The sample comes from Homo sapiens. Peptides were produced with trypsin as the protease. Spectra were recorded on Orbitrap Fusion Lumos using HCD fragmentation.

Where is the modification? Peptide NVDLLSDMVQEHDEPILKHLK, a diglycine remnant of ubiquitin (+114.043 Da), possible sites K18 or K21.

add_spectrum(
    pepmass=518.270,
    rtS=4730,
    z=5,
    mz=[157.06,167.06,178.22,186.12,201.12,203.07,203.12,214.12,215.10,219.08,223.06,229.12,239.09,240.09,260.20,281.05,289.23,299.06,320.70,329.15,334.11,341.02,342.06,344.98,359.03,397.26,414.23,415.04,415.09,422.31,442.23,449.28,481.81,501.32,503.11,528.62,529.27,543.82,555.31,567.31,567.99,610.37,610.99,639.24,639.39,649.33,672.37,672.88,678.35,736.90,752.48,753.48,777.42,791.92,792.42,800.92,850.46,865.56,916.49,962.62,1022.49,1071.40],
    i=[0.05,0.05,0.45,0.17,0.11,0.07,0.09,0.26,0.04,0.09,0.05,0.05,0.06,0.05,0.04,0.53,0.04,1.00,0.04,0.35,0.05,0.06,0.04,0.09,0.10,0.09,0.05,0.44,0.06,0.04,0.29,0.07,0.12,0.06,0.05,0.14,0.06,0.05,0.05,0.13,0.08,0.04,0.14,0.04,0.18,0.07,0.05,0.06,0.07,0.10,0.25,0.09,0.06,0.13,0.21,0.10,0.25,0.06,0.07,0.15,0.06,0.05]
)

y2 at 260.20 and y3 at 397.26 can be explained by K18 but not by K21. Assigned site K18: NVDLLSDMVQEHDEPILK(+114.04)HLK.

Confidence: 99%
Annotation: 186.12 [a2], 201.12 [LS internal], 203.07 [SD internal], 214.12 [b2], 215.10 [VD internal], 229.12 [DL internal], 260.20 [y2], 329.15 [b3], 334.11 [SDM internal], 397.26 [y3], 442.23 [b4], 481.81 [y7 2+], 555.31 [b5], 567.31 [y13 3+], 610.99 [y14 3+], 639.39 [y4], 649.33 [y15 3+], 672.37 [y10 2+], 678.35 [y16 3+], 736.90 [y11 2+], 752.48 [y5], 791.92 [y12-H2O 2+], 792.42 [y12-NH3 2+], 800.92 [y12 2+], 850.46 [y13 2+], 865.56 [y6], 962.62 [y7]